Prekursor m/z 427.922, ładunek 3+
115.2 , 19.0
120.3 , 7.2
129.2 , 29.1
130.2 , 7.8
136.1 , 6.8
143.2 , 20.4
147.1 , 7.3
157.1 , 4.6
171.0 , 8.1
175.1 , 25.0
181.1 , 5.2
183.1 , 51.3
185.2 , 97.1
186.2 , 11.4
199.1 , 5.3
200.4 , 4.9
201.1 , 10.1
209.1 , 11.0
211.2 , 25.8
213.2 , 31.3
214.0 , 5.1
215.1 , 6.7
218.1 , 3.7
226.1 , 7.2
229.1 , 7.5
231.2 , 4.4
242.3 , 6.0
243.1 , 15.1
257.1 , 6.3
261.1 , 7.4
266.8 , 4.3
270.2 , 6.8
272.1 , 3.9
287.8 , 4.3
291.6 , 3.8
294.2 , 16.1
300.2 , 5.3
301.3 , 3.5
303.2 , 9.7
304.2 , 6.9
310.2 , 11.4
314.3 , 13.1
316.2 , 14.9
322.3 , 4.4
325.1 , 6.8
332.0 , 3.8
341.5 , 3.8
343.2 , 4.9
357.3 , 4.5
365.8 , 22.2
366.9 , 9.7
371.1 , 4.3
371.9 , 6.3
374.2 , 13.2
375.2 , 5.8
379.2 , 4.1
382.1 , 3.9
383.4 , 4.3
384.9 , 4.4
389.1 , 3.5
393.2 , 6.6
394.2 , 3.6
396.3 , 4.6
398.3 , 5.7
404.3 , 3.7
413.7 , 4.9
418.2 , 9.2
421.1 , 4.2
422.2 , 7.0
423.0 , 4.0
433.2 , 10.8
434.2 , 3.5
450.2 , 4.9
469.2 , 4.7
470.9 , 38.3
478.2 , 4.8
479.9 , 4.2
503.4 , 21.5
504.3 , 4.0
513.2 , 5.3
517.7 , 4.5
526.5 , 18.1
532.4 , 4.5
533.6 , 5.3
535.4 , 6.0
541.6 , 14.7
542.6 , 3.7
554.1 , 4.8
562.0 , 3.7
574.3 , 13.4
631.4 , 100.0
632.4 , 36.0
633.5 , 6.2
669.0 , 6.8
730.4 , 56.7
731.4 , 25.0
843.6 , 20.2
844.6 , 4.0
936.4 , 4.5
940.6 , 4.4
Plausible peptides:
  VIEPIVGAEAKR | near certain, 99%
Mods: none; Calculated monoisotopic mass: 1280.7452 Da; Explained intensity: 49%
Explained peaks: 157.1 is y1-H2O | 175.1 is y1 | 185.2 is a2 | 213.2 is b2 | 303.2 is y2 | 314.3 is a3 or y9 3+ | 316.2 is y6 2+ | 365.8 is y7 2+ | 374.2 is y3 | 470.9 is y9 2+ | 503.4 is y4 | 504.3 is y4 isotope | 526.5 is y10-H2O 2+ | 574.3 is y5 | 631.4 is y6 | 632.4 is y6 isotope | 730.4 is y7 | 731.4 is y7 isotope | 843.6 is y8 | 844.6 is y8 isotope | 940.6 is y9

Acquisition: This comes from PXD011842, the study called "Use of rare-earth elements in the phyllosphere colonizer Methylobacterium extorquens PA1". Organism of origin: Methylorubrum extorquens PA1. Sample details: strain: PA1; material: bacterial cells. Protease used: trypsin. Run on Orbitrap Fusion, fragmented with HCD. Fragments were measured at unit resolution, so match them within 0.5 m/z.